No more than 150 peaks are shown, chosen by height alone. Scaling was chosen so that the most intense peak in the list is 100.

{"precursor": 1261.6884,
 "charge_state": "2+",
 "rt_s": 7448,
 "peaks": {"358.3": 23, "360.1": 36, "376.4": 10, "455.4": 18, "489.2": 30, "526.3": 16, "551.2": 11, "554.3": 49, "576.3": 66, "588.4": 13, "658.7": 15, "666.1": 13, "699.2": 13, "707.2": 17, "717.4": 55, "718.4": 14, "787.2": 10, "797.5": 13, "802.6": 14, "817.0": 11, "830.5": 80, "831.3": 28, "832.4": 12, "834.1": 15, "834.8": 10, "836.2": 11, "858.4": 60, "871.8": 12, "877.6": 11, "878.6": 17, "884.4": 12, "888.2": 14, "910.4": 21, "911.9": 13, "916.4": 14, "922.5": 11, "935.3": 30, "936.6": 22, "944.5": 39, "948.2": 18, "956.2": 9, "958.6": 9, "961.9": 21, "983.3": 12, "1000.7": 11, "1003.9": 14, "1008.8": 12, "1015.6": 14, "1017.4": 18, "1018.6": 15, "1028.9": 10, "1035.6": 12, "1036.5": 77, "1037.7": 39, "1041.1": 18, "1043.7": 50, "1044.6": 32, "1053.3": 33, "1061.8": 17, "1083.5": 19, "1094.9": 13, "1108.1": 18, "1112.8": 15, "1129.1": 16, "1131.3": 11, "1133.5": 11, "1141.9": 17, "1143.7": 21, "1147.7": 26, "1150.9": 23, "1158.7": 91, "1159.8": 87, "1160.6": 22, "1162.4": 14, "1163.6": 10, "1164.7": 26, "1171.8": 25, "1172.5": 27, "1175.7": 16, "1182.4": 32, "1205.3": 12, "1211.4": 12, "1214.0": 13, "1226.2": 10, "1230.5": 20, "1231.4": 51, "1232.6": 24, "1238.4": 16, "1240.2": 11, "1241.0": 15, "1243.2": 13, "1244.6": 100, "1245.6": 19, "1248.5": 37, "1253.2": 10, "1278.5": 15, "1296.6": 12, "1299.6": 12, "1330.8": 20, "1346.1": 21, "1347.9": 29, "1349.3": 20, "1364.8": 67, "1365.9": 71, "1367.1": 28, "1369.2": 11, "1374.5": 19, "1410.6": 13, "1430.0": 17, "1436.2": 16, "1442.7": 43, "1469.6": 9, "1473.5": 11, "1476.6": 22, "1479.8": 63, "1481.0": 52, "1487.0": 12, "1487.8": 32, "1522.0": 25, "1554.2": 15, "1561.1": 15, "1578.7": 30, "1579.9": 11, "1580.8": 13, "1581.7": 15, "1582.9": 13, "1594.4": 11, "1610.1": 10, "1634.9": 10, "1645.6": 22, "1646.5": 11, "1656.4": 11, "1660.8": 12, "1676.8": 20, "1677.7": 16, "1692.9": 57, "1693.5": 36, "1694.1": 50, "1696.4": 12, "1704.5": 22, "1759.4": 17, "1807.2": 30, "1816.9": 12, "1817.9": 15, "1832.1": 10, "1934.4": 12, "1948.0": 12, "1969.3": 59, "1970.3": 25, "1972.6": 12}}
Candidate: [+229.1629]-QPVYLNVDTNLTGGNMSIK[+229.1629], confident
PTMs: a TMT 6/10/11-plex tag on the N-terminus and a TMT 6/10/11-plex tag on K19
Elemental formula: C105[13C]8H186N26[15N]2O34S
Precursor mass error: +0.3 ppm
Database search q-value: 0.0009
Protein's organism: Paratrimastix pyriformis
Observed mass: 2521.362 Da
Peak assignments:
b1 or y1-H2O 358.3
y1 376.4
b2 455.4
y2 489.2
a3 526.3
b3 554.3
y3 576.3
b4 717.4
b4 isotope 718.4
a5 802.6
b5 830.5
b5 isotope 831.3
y7 935.3
b6 944.5
a7 1015.6
y8 1036.5
y8 isotope 1037.7
b7 1043.7
b7 isotope 1044.6
b8 1158.7
y11 1364.8
y11 isotope 1365.9
y12 1479.8
y12 isotope 1481.0
y13 1578.7
y14 1692.9

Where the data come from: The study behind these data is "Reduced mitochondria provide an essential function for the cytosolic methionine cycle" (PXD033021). The sample material stems from Paratrimastix pyriformis. Recorded for this sample: material: cells; tmt channels: differential centrifugation subcellular fractions (LOPIT). Protease: trypsin. The peptide ions were fragmented by CID; the mass spectrometer was Orbitrap Fusion. Low-resolution MS/MS; allow 0.5 m/z on fragment masses.